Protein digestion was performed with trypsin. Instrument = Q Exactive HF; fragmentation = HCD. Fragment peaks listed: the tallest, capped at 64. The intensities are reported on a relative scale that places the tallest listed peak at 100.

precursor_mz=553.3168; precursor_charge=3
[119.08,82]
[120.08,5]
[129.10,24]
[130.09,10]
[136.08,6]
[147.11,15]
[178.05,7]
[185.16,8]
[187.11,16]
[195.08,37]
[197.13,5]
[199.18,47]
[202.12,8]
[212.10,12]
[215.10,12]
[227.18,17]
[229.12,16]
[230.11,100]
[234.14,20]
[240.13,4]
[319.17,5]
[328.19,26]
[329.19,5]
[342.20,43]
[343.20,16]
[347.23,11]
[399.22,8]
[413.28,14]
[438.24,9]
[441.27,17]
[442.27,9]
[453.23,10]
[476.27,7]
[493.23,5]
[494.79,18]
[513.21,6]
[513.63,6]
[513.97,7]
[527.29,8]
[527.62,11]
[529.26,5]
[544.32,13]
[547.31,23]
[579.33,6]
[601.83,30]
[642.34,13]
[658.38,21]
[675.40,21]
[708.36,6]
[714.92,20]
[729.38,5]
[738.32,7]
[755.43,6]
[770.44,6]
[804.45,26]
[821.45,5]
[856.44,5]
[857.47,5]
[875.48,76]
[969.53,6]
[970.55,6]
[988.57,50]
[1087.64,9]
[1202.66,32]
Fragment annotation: -
Suggested sequence: unassigned